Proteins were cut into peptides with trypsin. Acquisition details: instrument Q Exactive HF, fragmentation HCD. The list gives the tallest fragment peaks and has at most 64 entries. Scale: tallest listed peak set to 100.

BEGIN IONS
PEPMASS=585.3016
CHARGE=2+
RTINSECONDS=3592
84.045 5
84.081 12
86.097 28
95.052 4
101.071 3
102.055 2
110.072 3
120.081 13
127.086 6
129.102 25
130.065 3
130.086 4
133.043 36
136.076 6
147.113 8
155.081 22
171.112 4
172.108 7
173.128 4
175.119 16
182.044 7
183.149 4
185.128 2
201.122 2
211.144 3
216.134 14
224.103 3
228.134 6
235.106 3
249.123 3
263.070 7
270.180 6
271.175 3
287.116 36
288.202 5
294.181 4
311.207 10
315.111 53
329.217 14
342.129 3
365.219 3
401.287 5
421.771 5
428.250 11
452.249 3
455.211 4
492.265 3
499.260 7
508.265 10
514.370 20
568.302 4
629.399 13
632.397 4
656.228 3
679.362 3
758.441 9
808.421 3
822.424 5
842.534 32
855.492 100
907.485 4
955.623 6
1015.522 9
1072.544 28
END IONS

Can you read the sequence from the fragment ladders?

Precursor m/z = 585.3016, charge = 2+, neutral mass = 1168.589 Da.

Here is the y series, read from the C-terminus and starting from water plus a proton (19.018):
y1 175.119: +156.101 = R
y2 288.202: +113.083 = L/I
y3 401.287: +113.085 = L/I
y4 514.370: +113.083 = L/I
y5 629.399: +115.029 = D
y6 758.441: +129.042 = E
y7 855.492: +97.051 = P
y8 1015.522: +160.030 = C(+57.02)
y9 1072.544: +57.022 = G
MH+ exceeds the last y ion by 97.05, corresponding to P

b ladder, read from the N-terminal end, beginning with a proton (1.007):
b2 155.081: +154.074 = a gap consistent with G + P
b3 315.111: +160.030 = C(+57.02)
b? 656.228: +341.117 = an open gap

Match: PGC(cam)PEDLILR, calculated mass 1168.591 Da. Telling L from I takes more than these masses.

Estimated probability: 0.99
Marked peaks:
- y1 +R, 175.12
- y2 +L, 288.20
- y3 +I, 401.29
- y4 +L, 514.37
- y5 +D, 629.40
- y6 +E, 758.44
- y7 +P, 855.49
- y7^2+, 428.25
- y8 +C(cam), 1015.52
- y8^2+, 508.27
- y9 +G, 1072.54
- b2 +PG, 155.08
- b3 +C(cam), 315.11
- b6 +PED, 656.23
- y2-NH3, 271.18
- y8-H2O^2+, 499.26
- a2, 127.09
- a3, 287.12
- int PED, 342.13
- int PEDL, 455.21
- Imm-E-H2O, 84.05
- Imm-L/I, 86.10
- Imm-E, 102.06
- Imm-C(cam), 133.04